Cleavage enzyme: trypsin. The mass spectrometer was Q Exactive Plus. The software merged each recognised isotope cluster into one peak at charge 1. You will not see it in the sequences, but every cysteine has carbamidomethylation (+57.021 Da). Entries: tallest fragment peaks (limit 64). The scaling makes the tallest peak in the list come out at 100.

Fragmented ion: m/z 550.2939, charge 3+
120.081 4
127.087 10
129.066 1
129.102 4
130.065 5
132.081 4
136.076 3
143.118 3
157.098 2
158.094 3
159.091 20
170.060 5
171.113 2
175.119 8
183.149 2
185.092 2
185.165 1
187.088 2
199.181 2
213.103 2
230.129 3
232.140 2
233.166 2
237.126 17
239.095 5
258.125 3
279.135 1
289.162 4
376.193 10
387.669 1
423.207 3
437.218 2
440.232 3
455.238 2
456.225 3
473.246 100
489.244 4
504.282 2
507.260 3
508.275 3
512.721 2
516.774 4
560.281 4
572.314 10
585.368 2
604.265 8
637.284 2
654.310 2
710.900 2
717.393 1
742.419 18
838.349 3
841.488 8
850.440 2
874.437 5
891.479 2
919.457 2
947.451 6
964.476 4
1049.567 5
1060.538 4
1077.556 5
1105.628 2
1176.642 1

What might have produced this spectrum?
WANQHK[Carbamyl]VGLVPSGGR [90%]

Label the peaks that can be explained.
int(VG-CO) 129.102 | int(GL-CO) 143.118 | int(VG) 157.098 | y(1)-NH3 158.094 | immonium W 159.091 | int(GL) 171.113 | y(1) 175.119 | int(PS) 185.092 | a(2) 230.129 | y(2) 232.140 | y(5)++ 237.126 | b(2) 258.125 | y(3) 289.162 | y(4) 376.193 | y(5)-H2O 455.238 | y(5) 473.246 | y(6) 572.314 | b(5) 637.284 | y(8) 742.419 | y(9) 841.488 | b(8)-NH3 947.451 | b(8) 964.476 | a(9) 1049.567 | b(9)-NH3 1060.538 | b(9) 1077.556

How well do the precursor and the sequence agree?
The calculated m/z is 550.2937, so the error is +0.3 ppm.

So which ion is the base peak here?
m/z 473.246: y(5), the last 5 residues (PSGGR), charge 1+.

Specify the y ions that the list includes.
y1, y2, y3, y4, y5, y6, y8 and y9.